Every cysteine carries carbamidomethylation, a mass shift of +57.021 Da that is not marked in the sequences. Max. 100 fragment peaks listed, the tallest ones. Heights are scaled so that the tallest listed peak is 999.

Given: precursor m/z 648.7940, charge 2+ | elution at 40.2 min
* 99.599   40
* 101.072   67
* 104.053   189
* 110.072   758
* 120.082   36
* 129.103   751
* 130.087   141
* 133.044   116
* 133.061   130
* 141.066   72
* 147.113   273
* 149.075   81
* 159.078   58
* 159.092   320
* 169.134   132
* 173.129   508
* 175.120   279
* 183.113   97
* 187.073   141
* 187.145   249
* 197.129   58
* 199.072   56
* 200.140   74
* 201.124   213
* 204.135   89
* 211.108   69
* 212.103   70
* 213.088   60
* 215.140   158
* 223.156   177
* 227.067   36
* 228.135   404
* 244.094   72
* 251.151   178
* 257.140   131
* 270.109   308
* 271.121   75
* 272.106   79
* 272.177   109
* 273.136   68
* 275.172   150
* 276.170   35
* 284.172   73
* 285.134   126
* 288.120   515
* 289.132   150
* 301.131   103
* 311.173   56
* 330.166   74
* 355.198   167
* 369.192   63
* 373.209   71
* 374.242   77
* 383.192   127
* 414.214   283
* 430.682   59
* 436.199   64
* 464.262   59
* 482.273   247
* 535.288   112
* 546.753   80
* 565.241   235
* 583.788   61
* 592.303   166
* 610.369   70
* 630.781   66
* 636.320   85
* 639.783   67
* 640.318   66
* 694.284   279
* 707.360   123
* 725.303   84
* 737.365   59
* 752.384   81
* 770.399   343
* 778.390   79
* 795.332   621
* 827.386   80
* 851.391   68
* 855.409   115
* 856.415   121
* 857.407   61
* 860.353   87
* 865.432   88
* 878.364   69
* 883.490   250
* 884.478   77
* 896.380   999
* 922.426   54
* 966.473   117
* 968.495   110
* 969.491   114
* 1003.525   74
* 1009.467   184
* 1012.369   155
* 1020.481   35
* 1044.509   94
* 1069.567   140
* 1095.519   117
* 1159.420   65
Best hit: ADTLTTEECTR (0.99)
Mods: only the fixed ones
Explained intensity: 28%
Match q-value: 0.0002
Taxon: Nematostella vectensis
Peak annotations:
- imm C(cam), 133.044
- a2, 159.078
- y1, 175.120
- b2, 187.073
- b3-18, 270.109
- y2, 276.170
- b3, 288.120
- int DTL, 330.166
- b4-18, 383.192
- y3, 436.199
- y9-18^2+, 546.753
- y4, 565.241
- precursor-18^2+, 639.783
- y5, 694.284
- y6, 795.332
- y7-18, 878.364
- y7, 896.380
- y8, 1009.467

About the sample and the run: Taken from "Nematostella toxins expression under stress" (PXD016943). The sample material stems from Nematostella vectensis. Recorded for this sample: material: whole polyps (3 females pooled); strain: North Carolina population; treatment: control (20 °C, normal conditions). Peptides were produced with trypsin as the protease. MS2 spectra: HCD, acquired on Q Exactive.